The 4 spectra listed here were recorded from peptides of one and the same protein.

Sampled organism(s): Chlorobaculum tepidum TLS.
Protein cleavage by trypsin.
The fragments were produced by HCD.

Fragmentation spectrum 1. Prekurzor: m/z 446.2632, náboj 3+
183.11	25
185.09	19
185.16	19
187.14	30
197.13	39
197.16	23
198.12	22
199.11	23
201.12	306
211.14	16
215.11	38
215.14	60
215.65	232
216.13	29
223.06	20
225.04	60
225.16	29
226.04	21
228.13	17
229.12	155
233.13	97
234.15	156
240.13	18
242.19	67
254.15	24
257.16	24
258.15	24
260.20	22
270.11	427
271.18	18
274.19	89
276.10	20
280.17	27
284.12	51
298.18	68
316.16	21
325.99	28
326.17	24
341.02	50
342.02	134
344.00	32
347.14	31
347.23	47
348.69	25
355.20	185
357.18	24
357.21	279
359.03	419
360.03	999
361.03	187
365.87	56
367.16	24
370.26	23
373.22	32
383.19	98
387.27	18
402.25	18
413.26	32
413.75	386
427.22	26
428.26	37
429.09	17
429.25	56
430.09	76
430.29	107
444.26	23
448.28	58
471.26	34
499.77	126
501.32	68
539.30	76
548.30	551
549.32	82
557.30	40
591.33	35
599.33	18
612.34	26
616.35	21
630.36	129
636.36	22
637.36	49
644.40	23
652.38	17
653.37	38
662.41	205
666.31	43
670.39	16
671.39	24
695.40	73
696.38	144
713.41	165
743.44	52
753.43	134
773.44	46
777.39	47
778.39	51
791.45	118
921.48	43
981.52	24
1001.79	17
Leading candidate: LKPGDIPADVRR
P(correct): 0.98
Also possible: none in contention
Peak labels:
215.65	y3++
225.16	b2-NH3
242.19	b2
270.11	int(PGD)
284.12	int(PAD)
326.17	int(DIP)
348.69	y6-NH3++
357.21	y6++
365.87	y10+++
383.19	int(PGDI)
413.26	y3-NH3
413.75	y7++
430.29	y3
471.26	y8++
499.77	y9++
539.30	y10-H2O++
548.30	y10++
599.33	y5-NH3
612.34	y11++
616.35	y5
695.40	y6-H2O
696.38	y6-NH3
713.41	y6
981.52	y9-NH3

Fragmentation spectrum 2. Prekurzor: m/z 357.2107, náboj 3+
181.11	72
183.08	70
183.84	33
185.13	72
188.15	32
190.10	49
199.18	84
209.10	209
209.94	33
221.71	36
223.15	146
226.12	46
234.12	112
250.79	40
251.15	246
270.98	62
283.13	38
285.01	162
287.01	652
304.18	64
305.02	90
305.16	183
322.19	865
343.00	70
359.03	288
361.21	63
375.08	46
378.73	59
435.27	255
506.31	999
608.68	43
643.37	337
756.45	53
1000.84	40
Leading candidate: EALLHALFR
P(correct): 0.99
Also possible: none in contention
Peak labels:
181.11	int(HA-CO)
183.08	b2-H2O
185.13	int(AL)
209.10	int(HA)
223.15	int(LH-CO)
251.15	int(LH)
304.18	y2-H2O
305.16	y2-NH3
322.19	y2
378.73	y6++
435.27	y3
506.31	y4
643.37	y5
756.45	y6

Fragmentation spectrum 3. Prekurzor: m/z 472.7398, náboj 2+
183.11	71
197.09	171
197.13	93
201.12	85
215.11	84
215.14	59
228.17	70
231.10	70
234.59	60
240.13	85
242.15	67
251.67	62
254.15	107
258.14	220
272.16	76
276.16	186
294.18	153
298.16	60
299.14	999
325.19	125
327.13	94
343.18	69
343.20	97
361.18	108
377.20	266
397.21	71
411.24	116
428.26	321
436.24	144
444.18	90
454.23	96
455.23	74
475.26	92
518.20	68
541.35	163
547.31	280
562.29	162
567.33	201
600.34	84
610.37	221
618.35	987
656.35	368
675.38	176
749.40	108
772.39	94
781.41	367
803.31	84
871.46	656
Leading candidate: YYAGLTEK
P(correct): 0.99
Also possible: none in contention
Peak labels:
197.13	int(LT-H2O)
215.14	int(LT)
231.10	int(TE)
242.15	int(AGL)
254.15	int(GLT-H2O)
258.14	y2-H2O
272.16	int(GLT)
276.16	y2
299.14	a2
327.13	b2
343.20	int(AGLT)
377.20	y3
547.31	y5
600.34	y6-H2O
618.35	y6
781.41	y7

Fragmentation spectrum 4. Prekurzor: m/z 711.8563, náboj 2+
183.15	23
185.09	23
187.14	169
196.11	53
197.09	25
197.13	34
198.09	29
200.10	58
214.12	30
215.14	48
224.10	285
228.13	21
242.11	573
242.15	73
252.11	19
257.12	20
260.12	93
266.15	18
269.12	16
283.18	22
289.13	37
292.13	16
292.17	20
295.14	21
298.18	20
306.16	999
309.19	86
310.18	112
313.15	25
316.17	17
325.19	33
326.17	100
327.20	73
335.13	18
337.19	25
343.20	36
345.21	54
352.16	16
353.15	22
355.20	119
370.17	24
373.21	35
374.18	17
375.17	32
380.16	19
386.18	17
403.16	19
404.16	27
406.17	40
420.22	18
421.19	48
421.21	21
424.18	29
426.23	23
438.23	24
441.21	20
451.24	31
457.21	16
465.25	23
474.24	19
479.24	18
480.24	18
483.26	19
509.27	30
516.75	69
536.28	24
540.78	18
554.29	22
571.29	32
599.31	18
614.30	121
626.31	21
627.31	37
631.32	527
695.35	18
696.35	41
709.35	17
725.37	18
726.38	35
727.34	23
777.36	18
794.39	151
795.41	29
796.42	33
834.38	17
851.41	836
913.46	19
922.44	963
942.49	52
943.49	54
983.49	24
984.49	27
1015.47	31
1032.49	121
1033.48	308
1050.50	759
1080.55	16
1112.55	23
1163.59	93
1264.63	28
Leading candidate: GTTIQAGYPLDMR
P(correct): 0.99
Also possible: none in contention
Peak labels:
187.14	int(TI-CO)
197.13	int(TI-H2O)
200.10	int(QA)
215.14	int(TI)
242.11	b3-H2O
242.15	int(IQ)
257.12	int(QAG)
260.12	b3
289.13	y2-NH3
292.13	int(AGY)
306.16	y2
325.19	int(TIQ-H2O)
326.17	int(PLD)
343.20	int(TIQ)
345.21	a4
355.20	b4-H2O
373.21	b4
404.16	y3-NH3
421.19	y3
457.21	int(PLDM)
483.26	b5-H2O
516.75	y9-H2O++
554.29	b6-H2O
614.30	y5-NH3
631.32	y5
777.36	y6-NH3
794.39	y6
834.38	y7-NH3
851.41	y7
922.44	y8
1032.49	y9-H2O
1033.48	y9-NH3
1050.50	y9
1163.59	y10
1264.63	y11
Likely interfering peptide: LNNHFVWAQYK (2+, m/z 710.37): b2 228.13, y2 310.18, y3 438.23, b4 479.24, y4 509.27, b5 626.31, y5 695.35, b6 725.37

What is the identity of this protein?
Sulfate adenylyltransferase (sat, Q8KE30).

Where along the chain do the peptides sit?
LKPGDIPADVRR (230-241), GTTIQAGYPLDMR (255-267), EALLHALFR (273-281), YYAGLTEK (385-392).

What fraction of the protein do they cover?
42 of its 404 residues (10%).